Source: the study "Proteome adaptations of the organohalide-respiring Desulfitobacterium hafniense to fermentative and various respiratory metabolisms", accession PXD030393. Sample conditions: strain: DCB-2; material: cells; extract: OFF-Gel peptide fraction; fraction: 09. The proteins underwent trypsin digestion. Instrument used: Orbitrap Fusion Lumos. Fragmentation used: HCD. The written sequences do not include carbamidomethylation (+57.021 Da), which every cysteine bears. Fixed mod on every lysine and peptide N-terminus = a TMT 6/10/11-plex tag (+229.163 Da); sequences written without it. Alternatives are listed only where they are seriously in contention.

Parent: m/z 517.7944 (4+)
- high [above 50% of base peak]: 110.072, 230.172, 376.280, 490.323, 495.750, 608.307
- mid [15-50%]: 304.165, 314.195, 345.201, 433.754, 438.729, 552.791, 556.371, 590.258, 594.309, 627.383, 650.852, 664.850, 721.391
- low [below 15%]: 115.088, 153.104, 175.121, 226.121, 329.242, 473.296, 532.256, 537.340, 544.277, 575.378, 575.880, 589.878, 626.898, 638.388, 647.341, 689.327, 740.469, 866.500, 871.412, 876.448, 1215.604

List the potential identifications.
DYRPDNPQILHNK, probability 99%

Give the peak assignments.
m/z 110.072: imm. H
m/z 226.121: PQ internal
m/z 230.172: tag ion
m/z 314.195: y3²⁺
m/z 345.201: b1
m/z 376.280: y1
m/z 438.729: b5²⁺
m/z 473.296: y2-NH3
m/z 490.323: y2
m/z 495.750: b6²⁺
m/z 532.256: YRPD internal
m/z 544.277: b7²⁺
m/z 608.307: b8²⁺
m/z 627.383: y3
m/z 647.341: b3-NH3
m/z 664.850: b9²⁺
m/z 721.391: b10²⁺
m/z 740.469: y4
m/z 876.448: b5
m/z 1215.604: b8

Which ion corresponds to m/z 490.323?
The ion at m/z 490.323 is y2, corresponding to the last 2 residues (NK), charge 1+.

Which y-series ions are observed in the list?
y1, y2, y3 and y4.

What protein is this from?
Glycosyl transferase family 2 (Dhaf_0888, B8FX65), residues 340 to 352.

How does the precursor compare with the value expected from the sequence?
Compared with the calculated m/z (517.7890), the error amounts to +10.5 ppm.